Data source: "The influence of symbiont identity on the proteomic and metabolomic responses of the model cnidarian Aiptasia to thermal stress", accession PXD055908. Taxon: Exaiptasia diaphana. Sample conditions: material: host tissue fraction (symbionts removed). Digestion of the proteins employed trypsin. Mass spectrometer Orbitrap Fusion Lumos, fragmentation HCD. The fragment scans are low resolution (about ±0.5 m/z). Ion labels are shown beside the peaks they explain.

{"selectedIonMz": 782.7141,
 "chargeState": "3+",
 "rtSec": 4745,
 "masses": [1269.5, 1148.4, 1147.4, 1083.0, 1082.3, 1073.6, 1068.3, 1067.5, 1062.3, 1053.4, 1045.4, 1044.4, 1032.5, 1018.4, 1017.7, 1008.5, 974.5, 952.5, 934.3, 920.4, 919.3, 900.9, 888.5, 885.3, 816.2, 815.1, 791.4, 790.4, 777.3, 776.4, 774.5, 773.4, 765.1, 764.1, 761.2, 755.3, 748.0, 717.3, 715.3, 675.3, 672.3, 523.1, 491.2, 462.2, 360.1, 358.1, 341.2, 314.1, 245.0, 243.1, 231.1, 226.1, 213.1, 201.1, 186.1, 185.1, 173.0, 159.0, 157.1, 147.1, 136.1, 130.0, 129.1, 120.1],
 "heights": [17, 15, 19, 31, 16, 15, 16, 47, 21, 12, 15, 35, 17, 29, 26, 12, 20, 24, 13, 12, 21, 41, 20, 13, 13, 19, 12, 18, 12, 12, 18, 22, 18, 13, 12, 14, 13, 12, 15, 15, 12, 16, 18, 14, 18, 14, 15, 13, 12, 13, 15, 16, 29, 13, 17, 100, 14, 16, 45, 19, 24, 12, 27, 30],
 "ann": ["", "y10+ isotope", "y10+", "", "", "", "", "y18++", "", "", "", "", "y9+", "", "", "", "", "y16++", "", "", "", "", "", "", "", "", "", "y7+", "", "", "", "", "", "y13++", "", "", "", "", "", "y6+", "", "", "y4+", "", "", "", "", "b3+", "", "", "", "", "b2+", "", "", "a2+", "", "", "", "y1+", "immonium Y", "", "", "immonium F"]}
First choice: VITEEFTSYEDIEDALSKEK
Probability correct: 0.99
Runners-up: n/a
Modifications: none | Calculated mass: 2345.1162 Da | Cleavages seen: 10 of 19 | Protein's organism: Exaiptasia diaphana | Stretches of unproven order: V1-I2, E5-T7, S8-E10, I12-E13, A15-L16, S17-E19